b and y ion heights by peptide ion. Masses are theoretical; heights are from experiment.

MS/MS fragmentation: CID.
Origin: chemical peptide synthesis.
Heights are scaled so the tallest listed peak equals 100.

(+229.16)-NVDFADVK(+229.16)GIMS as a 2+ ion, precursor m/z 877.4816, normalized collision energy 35
peak 558.308 100 [b3+]
peak 759.440 93 [b10++]
peak 891.441 87 [b6+]
peak 824.960 78 [b11++]
peak 1196.655 70 [y9+]
peak 702.898 56 [b9++]
peak 674.387 40 [b8++]
peak 776.414 30 [b5+]
peak 764.454 28 [y5+]
peak 1311.682 20 [y10+]
peak 344.213 19 [b1+]
peak 705.377 19 [b4+]
peak 1049.586 17 [y8+]
peak 443.282 16 [b2+]
peak 978.549 16 [y7+]
peak 990.509 16 [b7+]
peak 1410.750 9 [y11+]

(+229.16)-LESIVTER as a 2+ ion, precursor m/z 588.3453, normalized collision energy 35
peak 771.481 100 [b5+]
peak 672.413 76 [b4+]
peak 1001.572 72 [b7+]
peak 472.297 64 [b2+]
peak 704.394 63 [y6+]
peak 833.436 57 [y7+]
peak 872.529 35 [b6+]
peak 343.254 34 [b1+]
peak 175.119 30 [y1+]
peak 559.329 29 [b3+]
peak 504.278 12 [y4+]
peak 617.362 8 [y5+]
peak 405.209 7 [y3+]
peak 304.162 6 [y2+]
peak 352.701 2 [y6++]

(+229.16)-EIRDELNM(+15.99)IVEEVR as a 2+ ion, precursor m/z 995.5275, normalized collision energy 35
peak 816.425 100 [y13++]
peak 743.425 40 [b4+]
peak 1716.868 40 [b12+]
peak 1247.630 20 [y10+]

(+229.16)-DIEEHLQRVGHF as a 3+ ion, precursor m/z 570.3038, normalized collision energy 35
peak 682.857 100 [y11++]
peak 427.216 96 [b5++]
peak 716.366 75 [b4+]
peak 587.324 70 [b3+]
peak 772.413 70 [b11++]
peak 703.883 62 [b10++]
peak 345.197 53 [b1+]
peak 561.794 47 [y9++]
peak 743.395 47 [y6+]
peak 547.788 45 [b7++]
peak 497.272 36 [y8++]
peak 856.479 36 [y7+]
peak 615.336 32 [y5+]
peak 483.758 30 [b6++]
peak 626.315 30 [y10++]
peak 230.121 26 [y4++]
peak 625.838 26 [b8++]
peak 675.372 25 [b9++]
peak 428.743 13 [y7++]
peak 458.281 13 [b2+]
peak 459.235 13 [y4+]
peak 853.425 9 [b5+]
peak 303.145 6 [y2+]
peak 360.167 6 [y3+]
peak 372.201 4 [y6++]
peak 166.086 2 [y1+]
peak 966.509 2 [b6+]

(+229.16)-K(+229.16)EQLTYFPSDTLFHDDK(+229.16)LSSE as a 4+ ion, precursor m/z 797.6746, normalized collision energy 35
peak 760.893 100 [y11++]
peak 684.900 84 [b7++]
peak 834.456 75 [b10++]
peak 611.366 42 [b6++]
peak 941.522 42 [b12++]
peak 1015.056 40 [b13++]
peak 884.980 39 [b11++]
peak 1022.520 36 [y7+]
peak 580.293 26 [y8++]
peak 1159.579 24 [y8+]
peak 907.493 20 [y6+]
peak 910.449 20 [y14++]
peak 710.370 18 [y10++]
peak 529.834 17 [b5++]
peak 653.827 15 [y9++]
peak 722.726 15 [b14+++]
peak 782.056 15 [y18+++]
peak 776.942 13 [b9++]
peak 1368.793 12 [b7+]
peak 479.310 11 [b4++]
peak 422.768 10 [b3++]
peak 733.426 8 [b8++]
peak 1306.648 8 [y9+]
peak 1065.515 7 [y16++]
peak 358.739 6 [b2++]
peak 1116.039 6 [y17++]
peak 716.471 5 [b2+]
peak 956.191 5 [b18+++]
peak 957.613 5 [b4+]
peak 1221.724 5 [b6+]
peak 744.362 4 [y17+++]
peak 918.497 4 [b17+++]
peak 985.202 4 [b19+++]
peak 1058.661 4 [b5+]
peak 507.598 3 [y11+++]
peak 587.428 3 [b1+]
peak 799.411 3 [b16+++]
peak 844.529 3 [b3+]
peak 861.923 3 [y13++]
peak 867.757 3 [y20+++]
peak 983.983 3 [y15++]
peak 454.250 2 [y6++]
peak 607.302 2 [y14+++]
peak 656.325 2 [y15+++]
peak 818.407 2 [y12++]
peak 1172.581 2 [y18++]
peak 436.221 1 [y9+++]
peak 574.951 1 [y13+++]

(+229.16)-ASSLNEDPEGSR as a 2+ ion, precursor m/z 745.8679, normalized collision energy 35
peak 545.268 100 [y5+]
peak 946.468 86 [b7+]
peak 702.398 7 [b5+]
peak 789.337 7 [y7+]
peak 319.172 6 [y3+]
peak 660.295 5 [y6+]
peak 831.441 5 [b6+]
peak 588.355 4 [b4+]
peak 1172.563 4 [b9+]
peak 301.207 3 [b1+]
peak 388.239 3 [b2+]
peak 475.271 2 [b3+]
peak 1190.528 2 [y11+]
peak 1316.617 2 [b11+]
peak 552.252 1 [y10++]
peak 903.380 1 [y8+]

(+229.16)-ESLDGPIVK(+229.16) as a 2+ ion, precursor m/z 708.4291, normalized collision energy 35
peak 674.356 100 [b4+]
peak 742.502 90 [y5+]
peak 376.276 18 [y1+]
peak 475.344 12 [y2+]
peak 857.529 10 [y6+]
peak 1040.583 10 [b8+]
peak 685.481 9 [y4+]
peak 359.213 8 [b1+]
peak 941.514 8 [b7+]
peak 1057.646 8 [y8+]
peak 446.245 7 [b2+]
peak 559.329 7 [b3+]
peak 731.377 7 [b5+]
peak 970.613 3 [y7+]
peak 588.428 2 [y3+]
peak 828.430 1 [b6+]

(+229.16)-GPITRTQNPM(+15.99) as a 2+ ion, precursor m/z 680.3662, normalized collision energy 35
peak 549.317 100 [b8++]
peak 597.843 44 [b9++]
peak 1097.626 36 [b8+]
peak 263.106 25 [y2+]
peak 598.376 21 [b4+]
peak 606.255 21 [y5+]
peak 1073.541 19 [y9+]
peak 287.192 16 [b1+]
peak 492.295 15 [b7++]
peak 497.328 12 [b3+]
peak 983.584 11 [b7+]
peak 863.404 7 [y7+]
peak 754.477 6 [b5+]
peak 377.149 4 [y3+]
peak 377.742 4 [b5++]
peak 428.266 4 [b6++]
peak 855.525 4 [b6+]
peak 762.356 3 [y6+]
peak 505.208 2 [y4+]
peak 537.274 2 [y9++]
peak 384.244 1 [b2+]
peak 976.488 1 [y8+]
peak 1194.679 1 [b9+]

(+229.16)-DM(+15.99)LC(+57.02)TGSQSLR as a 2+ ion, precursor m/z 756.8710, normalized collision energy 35
peak 345.197 100 [b1+]
peak 908.425 65 [y8+]
peak 1168.545 57 [y10+]
peak 1021.510 44 [y9+]
peak 647.347 43 [y6+]
peak 605.317 28 [b3+]
peak 492.233 20 [b2+]
peak 765.347 20 [b4+]
peak 1338.623 20 [b10+]
peak 866.395 19 [b5+]
peak 1010.448 17 [b7+]
peak 1225.539 17 [b9+]
peak 1138.507 15 [b8+]
peak 503.294 13 [y4+]
peak 590.326 13 [y5+]
peak 923.416 13 [b6+]
peak 375.235 11 [y3+]
peak 288.203 7 [y2+]
peak 584.776 2 [y10++]

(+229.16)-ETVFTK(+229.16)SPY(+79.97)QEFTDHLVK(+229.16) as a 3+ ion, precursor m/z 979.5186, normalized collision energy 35
peak 941.562 100 [y6+]
peak 725.487 95 [y4+]
peak 1106.534 95 [b14++]
peak 376.276 63 [y1+]
peak 924.963 48 [b11++]
peak 1088.630 44 [y7+]
peak 626.371 42 [b7++]
peak 475.344 38 [y2+]
peak 582.855 38 [b6++]
peak 1281.140 37 [b17++]
peak 1231.606 33 [b16++]
peak 843.411 30 [y11++]
peak 1175.064 28 [b15++]
peak 840.514 27 [y5+]
peak 886.927 26 [y12++]
peak 588.428 25 [y3+]
peak 807.445 22 [b5+]
peak 860.442 21 [b10++]
peak 1251.735 21 [b7+]
peak 559.329 20 [b3+]
peak 1164.703 20 [b6+]
peak 1685.814 19 [y11+]
peak 1065.555 18 [y13++]
peak 359.213 17 [b1+]
peak 796.412 17 [b9++]
peak 1049.021 17 [b13++]
peak 706.397 16 [b4+]
peak 1217.673 16 [y8+]
peak 1289.672 16 [y17++]
peak 998.497 14 [b12++]
peak 1189.614 14 [y15++]
peak 544.819 13 [y7++]
peak 794.884 13 [y10++]
peak 460.260 12 [b2+]
peak 1345.731 12 [y9+]
peak 1116.079 10 [y14++]
peak 673.369 9 [y9++]
peak 674.897 9 [b8++]
peak 1239.148 7 [y16++]
peak 1348.788 6 [b8+]
peak 471.285 5 [y6++]
peak 1588.761 5 [y10+]
peak 609.340 4 [y8++]
peak 1772.846 4 [y12+]
peak 363.247 2 [y4++]
peak 1591.817 2 [b9+]
peak 420.761 1 [y5++]
peak 1719.876 1 [b10+]
peak 1848.918 1 [b11+]

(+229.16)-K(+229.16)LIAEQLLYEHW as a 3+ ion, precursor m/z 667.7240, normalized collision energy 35
peak 830.508 100 [b10++]
peak 684.455 73 [b8++]
peak 627.913 49 [b7++]
peak 765.987 39 [b9++]
peak 571.371 20 [b6++]
peak 507.342 10 [b5++]
peak 342.156 8 [y2+]
peak 899.037 8 [b11++]
peak 407.302 6 [b3++]
peak 350.760 5 [b2++]
peak 442.820 5 [b4++]
peak 634.262 3 [y4+]
peak 747.346 3 [y5+]
peak 294.218 2 [b1++]
peak 594.788 2 [y9++]
peak 813.596 2 [b3+]
peak 860.430 2 [y6+]
peak 884.633 2 [b4+]
peak 1188.568 2 [y9+]
peak 471.199 1 [y3+]
peak 1141.734 1 [b6+]